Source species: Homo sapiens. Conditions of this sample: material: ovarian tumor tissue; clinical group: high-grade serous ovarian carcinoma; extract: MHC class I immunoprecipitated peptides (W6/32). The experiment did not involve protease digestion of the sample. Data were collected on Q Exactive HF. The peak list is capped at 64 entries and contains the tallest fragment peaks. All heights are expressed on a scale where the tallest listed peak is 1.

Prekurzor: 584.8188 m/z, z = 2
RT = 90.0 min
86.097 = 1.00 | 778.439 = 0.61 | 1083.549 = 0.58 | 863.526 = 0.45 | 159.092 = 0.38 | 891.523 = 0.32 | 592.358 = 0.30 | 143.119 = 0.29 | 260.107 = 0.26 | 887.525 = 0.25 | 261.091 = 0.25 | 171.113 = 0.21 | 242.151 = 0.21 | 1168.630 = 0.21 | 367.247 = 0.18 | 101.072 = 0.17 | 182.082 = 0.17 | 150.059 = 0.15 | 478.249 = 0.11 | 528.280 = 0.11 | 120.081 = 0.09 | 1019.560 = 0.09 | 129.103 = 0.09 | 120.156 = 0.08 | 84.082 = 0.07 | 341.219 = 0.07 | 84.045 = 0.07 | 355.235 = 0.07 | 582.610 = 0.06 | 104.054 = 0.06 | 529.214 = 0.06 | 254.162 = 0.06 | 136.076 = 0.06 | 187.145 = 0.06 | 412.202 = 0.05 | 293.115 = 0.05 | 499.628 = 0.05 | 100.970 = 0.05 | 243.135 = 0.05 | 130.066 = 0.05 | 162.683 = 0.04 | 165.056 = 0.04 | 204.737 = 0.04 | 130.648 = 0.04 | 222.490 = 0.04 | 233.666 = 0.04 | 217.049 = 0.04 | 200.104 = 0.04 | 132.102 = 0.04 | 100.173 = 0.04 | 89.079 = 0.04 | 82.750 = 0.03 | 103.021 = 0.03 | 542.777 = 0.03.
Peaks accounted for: 150.06 [y1]; 254.16 [b2]; 367.25 [b3]; 592.36 [b5]; 778.44 [b6]; 891.52 [b7]; 260.11 [y2-H2O]; 261.09 [y2-NH3]; 863.53 [a7]; 1168.63 [prec]; 242.15 [internal-IQ]; 412.20 [internal-PQW]; 84.05 [imm Q-NH3]; 86.10 [imm L/I]; 101.07 [imm Q]; 104.05 [imm M]; 159.09 [imm W]
Shortlist: {"RPIPQWIQM": "near certain"}
Modifications: none
Elemental formula: C54H85N15O12S
Monoisotopic mass: 1167.6223 Da
Mass error: +0.7 ppm
Intensity explained: 59%
Bonds covered: 6 of 8
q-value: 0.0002
Species: Homo sapiens
Precursor neutral mass: 1167.623 Da